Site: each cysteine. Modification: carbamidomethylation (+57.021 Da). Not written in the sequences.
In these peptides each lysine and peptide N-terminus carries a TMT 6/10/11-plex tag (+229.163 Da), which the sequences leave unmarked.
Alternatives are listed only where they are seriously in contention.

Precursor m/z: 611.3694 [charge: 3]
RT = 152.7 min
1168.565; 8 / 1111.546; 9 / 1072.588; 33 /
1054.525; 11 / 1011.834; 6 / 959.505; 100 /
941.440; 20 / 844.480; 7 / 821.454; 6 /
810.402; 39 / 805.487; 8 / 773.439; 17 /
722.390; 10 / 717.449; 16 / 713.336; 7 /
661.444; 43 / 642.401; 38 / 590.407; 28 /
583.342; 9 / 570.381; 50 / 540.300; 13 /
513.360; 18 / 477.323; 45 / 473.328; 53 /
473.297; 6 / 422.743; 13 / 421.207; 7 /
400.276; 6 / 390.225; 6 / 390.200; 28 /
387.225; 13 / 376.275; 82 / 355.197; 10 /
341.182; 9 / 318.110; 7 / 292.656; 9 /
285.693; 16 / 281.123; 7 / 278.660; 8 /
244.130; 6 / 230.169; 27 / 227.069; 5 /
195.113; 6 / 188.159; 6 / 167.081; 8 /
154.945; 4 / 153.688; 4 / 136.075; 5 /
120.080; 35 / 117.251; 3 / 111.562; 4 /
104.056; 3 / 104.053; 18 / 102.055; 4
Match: GIIEMADLVAITK - confident
Modifications: only the fixed ones | Share of listed intensity explained: 49% | Backbone bonds with an ion: 11 of 12 | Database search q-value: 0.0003 | Observed mass: 1831.086 Da | Order not shown by the fragments: G1-I2
Annotation:
| m/z | ion |
|---|---|
| 959.505 | b7 |
| 376.275 | y1 |
| 477.323 | y2 |
| 661.444 | y4 |
| 642.401 | b4 |
| 1072.588 | b8 |
| 590.407 | y3 |
| 230.169 | tag ion |
| 104.053 | imm(M) |
| 513.360 | b3 |
| 773.439 | b5 |
| 318.110 | internal MAD |
| 844.480 | b6 |
| 400.276 | b2 |
| 102.055 | imm(E) |

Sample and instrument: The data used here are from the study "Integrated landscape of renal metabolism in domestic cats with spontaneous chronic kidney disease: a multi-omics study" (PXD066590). Sample source (organism): Felis catus. Sample conditions: material: kidney medulla. Protease: trypsin. The instrument was Orbitrap Fusion Lumos.